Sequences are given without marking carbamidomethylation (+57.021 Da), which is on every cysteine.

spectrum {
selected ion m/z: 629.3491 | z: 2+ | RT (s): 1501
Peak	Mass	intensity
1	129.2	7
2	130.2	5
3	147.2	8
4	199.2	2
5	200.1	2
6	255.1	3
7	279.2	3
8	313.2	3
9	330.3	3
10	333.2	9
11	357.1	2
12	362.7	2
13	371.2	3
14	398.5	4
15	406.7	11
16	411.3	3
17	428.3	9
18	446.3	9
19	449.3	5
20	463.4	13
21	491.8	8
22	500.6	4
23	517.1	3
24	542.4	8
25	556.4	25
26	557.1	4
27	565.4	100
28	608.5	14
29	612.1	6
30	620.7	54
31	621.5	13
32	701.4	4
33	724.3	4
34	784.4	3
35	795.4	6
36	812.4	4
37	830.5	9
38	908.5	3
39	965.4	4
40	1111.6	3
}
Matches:
#1 RRDELAALGEK - 0.99
Formula: C52H92N18O18
Error: -0.0 ppm
Matched intensity: 52%
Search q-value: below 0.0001
Taxon: Mycolicibacterium smegmatis
Residues the ladder does not order: L5-A6
Fragment ions:
mz,ion
147.2,y1
333.2,y3
446.3,y4
701.4,y7
830.5,y8
313.2,b2
428.3,b3
371.2,b6(2+)
463.4,b8(2+)
491.8,b9(2+)
1111.6,b10
556.4,b10(2+)
542.4,y10-H2O(2+)
411.3,b3-NH3
724.3,b6-NH3
795.4,b7-NH3
908.5,b8-NH3
965.4,b9-NH3
784.4,a7
406.7,b7(2+) or y8-H2O(2+)
620.7,prec-H2O(2+)

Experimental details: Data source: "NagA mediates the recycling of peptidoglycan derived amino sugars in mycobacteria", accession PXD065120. Biological source: Mycolicibacterium smegmatis. The peptides result from digestion with trypsin. Tandem mass spectra were obtained on Orbitrap Fusion. Fragments were measured at unit resolution, so match them within 0.5 m/z.